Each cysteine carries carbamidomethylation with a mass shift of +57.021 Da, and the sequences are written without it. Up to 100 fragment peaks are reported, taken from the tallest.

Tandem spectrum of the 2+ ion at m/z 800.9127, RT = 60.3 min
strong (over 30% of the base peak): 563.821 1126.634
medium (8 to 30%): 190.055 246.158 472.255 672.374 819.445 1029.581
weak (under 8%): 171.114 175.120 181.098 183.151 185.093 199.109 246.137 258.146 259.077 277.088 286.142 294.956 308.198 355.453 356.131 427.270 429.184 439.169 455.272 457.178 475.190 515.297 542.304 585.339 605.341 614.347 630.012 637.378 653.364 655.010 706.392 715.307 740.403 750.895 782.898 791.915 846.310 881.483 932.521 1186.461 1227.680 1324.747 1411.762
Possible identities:
* (ac)-M(ox)SPTPPLFSLPEAR (confident, 99%)
Modifications: acetylation on the N-terminus and oxidation on M1
Formula: C72H113N17O22S
Precursor error: +8.8 ppm
Explained intensity: 90%
Cleavages seen: 12 of 13
From protein: THO complex subunit 1 (THOC1, Q96FV9)
Residues: 1-14
Organism: Homo sapiens
Measured neutral mass: 1599.811 Da
Stretches of unproven order: P11-E12
Interpreted peaks:
y1+: 175.120
y2+: 246.158
y4+: 472.255
y5+: 585.339
y6+: 672.374
y7+: 819.445
y8+: 932.521
y9+: 1029.581
y9++: 515.297
y10+: 1126.634
y10++: 563.821
y11+: 1227.680
y11++: 614.347
y12+: 1324.747
y13+: 1411.762
y13++: 706.392
b1+: 190.055
b2+: 277.088
b4+: 475.190
y11-H2O++: 605.341
b2-H2O+: 259.077
b3-H2O+: 356.131
b4-H2O+: 457.178
precursor-H2O++: 791.915
internal PT-CO: 171.114
internal PT-H2O: 181.098
internal SP: 185.093
internal PT: 199.109
internal SPT: 286.142
internal PPL: 308.198
internal PPLF: 455.272
internal PPLFS: 542.304

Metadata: Species of origin: Homo sapiens. Digestion was done with trypsin. Peptides were fragmented with HCD.